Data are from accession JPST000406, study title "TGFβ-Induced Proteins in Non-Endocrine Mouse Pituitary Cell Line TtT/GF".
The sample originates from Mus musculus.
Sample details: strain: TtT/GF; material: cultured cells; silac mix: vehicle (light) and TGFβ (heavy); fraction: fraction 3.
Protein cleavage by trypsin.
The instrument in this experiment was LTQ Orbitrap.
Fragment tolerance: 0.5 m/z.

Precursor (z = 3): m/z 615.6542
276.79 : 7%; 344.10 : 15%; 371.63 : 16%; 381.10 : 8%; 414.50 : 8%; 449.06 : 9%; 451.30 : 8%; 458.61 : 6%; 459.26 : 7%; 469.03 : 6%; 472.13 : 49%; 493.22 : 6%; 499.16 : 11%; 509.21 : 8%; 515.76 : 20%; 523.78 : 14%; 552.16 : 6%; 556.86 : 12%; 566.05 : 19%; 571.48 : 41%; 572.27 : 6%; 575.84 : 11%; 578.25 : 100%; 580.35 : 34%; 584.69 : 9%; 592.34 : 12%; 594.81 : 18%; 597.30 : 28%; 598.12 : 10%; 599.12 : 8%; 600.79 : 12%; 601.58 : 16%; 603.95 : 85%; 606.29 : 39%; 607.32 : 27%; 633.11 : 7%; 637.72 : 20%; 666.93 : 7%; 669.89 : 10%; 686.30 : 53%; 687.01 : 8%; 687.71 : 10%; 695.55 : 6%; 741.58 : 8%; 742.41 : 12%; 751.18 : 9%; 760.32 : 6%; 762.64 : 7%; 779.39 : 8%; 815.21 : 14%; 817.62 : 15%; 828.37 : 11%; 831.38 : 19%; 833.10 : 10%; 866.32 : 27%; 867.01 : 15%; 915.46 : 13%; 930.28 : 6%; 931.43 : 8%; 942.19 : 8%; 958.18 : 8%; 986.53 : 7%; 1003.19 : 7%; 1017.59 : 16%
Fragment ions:
344.10 → y2
472.13 → y3
509.21 → y8++
515.76 → b10++
571.48 → y4 or b11-H2O++
578.25 → y15+++
580.35 → b11++
637.72 → b12++
666.93 → y11++
686.30 → y5
687.71 → b13++
741.58 → b7
742.41 → b14-H2O++
751.18 → b14++
815.21 → y6
828.37 → b8
833.10 → b15++
866.32 → y15++
915.46 → b9
930.28 → y7
1017.59 → y8
Peptide call: LPAK[+6.0201]PEVSSDEDVQYR[+6.0201] - confident, 99%
Modified residues: a heavy SILAC label on K4 and a heavy SILAC label on R16 | Molecular formula: C67[13C]12H125N21O29 | Monoisotopic mass: 1843.9355 Da | Error: +2.9 ppm | Backbone bonds with an ion: 11 of 15 | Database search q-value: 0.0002 | Protein match: Trifunctional enzyme subunit alpha, mitochondrial (Hadha, Q8BMS1) | Position in protein: 661-676 | Organism: Mus musculus | Residues the ladder does not order: P2-P5, E6-V7